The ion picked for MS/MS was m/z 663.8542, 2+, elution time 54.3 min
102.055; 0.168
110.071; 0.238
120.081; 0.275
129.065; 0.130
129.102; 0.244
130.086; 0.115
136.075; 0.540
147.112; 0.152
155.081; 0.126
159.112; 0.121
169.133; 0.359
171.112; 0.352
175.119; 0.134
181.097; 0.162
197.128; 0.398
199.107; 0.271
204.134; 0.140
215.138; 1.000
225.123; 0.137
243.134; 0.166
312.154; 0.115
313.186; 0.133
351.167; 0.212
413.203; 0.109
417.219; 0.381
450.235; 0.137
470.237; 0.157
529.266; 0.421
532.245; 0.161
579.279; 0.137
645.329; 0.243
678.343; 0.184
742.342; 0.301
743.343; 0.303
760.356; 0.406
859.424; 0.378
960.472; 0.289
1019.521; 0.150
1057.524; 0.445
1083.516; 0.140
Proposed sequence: LGVPTVDLDGQGR [0.99]
Modified residues: none | Molecular formula: C56H95N17O20 | Bond coverage: 9 of 12 | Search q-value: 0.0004 | Source protein: RNA helicase aquarius (salsa, Q7KSN8) | Location: 1142-1154 | Species: Drosophila melanogaster | Neutral mass: 1325.694 Da | Residues the ladder does not order: L1-G2, G10-G12
Peaks accounted for: 175.119 [y1] | 417.219 [y4] | 532.245 [y5] | 645.329 [y6] | 760.356 [y7] | 859.424 [y8] | 960.472 [y9] | 1057.524 [y10] | 529.266 [y10++] | 171.112 [b2] | 742.342 [y7-H2O] | 413.203 [PTVD internal]

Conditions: organism=Drosophila melanogaster. Digestion: trypsin. Acquired on Q Exactive with HCD.